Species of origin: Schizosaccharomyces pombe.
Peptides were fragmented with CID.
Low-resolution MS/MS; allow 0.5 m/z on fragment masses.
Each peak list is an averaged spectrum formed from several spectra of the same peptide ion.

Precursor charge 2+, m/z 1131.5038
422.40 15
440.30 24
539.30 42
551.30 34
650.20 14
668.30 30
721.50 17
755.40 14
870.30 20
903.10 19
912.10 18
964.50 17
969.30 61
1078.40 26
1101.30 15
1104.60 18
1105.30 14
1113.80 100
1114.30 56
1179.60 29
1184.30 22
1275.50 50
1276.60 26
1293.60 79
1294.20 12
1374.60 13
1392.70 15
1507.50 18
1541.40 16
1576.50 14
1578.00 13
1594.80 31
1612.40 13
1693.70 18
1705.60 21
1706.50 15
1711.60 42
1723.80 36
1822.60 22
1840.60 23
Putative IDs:
1. Q(-17.03)ADAAVESDVNTNNEAVESSTK (confidence 99%)
Modifications: cyclisation to pyroglutamate on Q1; Formula: C90H144N26O42; Theoretical neutral mass: 2260.9931 Da; Explained intensity: 69%; Bond coverage: 12 of 21; From protein: Polyadenylate-binding protein, cytoplasmic and nuclear (pab1, P31209); Residues whose order the peaks leave open: Q1-A5, N14-E15, A16-V17, S19-K22
Fragment assignments:
422.40 15 y4
440.30 24 b5
539.30 42 b6
551.30 34 y5
650.20 14 y6 or b7-H2O
668.30 30 b7
721.50 17 y7
755.40 14 b8
870.30 20 b9
903.10 19 y17-H2O(2+)
912.10 18 y17(2+)
964.50 17 y9
969.30 61 b10
1078.40 26 y10
1101.30 15 ?
1104.60 18 ?
1105.30 14 ?
1113.80 100 ?
1114.30 56 ?
1179.60 29 y11
1184.30 22 b12
1275.50 50 ?
1276.60 26 ?
1293.60 79 y12
1294.20 12 ?
1374.60 13 y13-H2O
1392.70 15 y13
1507.50 18 y14
1541.40 16 b15
1576.50 14 ?
1578.00 13 ?
1594.80 31 y15
1612.40 13 ?
1693.70 18 b17-H2O
1705.60 21 y16-H2O
1706.50 15 y16-H2O M+1
1711.60 42 b17
1723.80 36 y16
1822.60 22 y17 or b18-H2O
1840.60 23 b18